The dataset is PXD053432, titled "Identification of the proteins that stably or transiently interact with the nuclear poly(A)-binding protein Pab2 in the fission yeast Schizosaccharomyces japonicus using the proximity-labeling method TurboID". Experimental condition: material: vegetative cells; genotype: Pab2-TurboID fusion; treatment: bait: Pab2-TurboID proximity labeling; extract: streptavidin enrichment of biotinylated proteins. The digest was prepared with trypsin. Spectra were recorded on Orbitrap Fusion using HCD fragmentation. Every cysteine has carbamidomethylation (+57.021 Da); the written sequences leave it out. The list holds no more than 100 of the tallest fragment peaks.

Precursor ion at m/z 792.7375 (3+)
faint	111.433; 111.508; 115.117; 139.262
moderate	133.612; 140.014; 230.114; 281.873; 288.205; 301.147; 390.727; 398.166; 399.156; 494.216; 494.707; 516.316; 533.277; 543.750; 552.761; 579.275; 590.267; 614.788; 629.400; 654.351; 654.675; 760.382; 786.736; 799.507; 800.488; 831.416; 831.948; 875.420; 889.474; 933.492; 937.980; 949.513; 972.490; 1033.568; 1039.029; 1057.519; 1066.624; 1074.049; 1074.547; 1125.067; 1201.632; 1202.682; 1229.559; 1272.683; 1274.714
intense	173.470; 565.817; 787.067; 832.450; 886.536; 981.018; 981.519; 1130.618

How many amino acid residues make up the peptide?
23 residues in total.

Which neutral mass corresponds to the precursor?
Multiplying (m/z − 1.00728) by 3 gives a neutral mass of 2375.191 Da.

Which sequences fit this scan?
QTADPSNPGHVAAPM[Oxidation]SGIIVEIR
ID confidence: 0.99
Runners-up: none found

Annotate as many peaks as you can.
230.114 (b2) | 288.205 (y2) | 301.147 (b3) | 398.166 (b4-H2O) | 399.156 (b4-NH3) | 494.216 (b10-H2O(2+)) | 494.707 (b10-NH3(2+)) | 516.316 (y4) | 543.750 (b11-H2O(2+)) | 552.761 (b11(2+)) | 565.817 (y10(2+)) | 579.275 (b12-H2O(2+)) | 590.267 (int PSNPGH) | 614.788 (b13-H2O(2+)) | 629.400 (y5) | 786.736 (p-H2O(3+)) | 787.067 (p-NH3(3+)) | 799.507 (y7) | 831.948 (y16(2+)) | 832.450 (y16(2+) 13C) | 886.536 (y8) | 972.490 (y19-NH3(2+)) | 981.018 (y19(2+)) | 981.519 (y19(2+) 13C) | 1033.568 (y9) | 1066.624 (y10-CH4SO) | 1074.049 (y21(2+)) | 1074.547 (y21(2+) 13C) | 1130.618 (y10) | 1229.559 (b13-NH3) | 1272.683 (y12)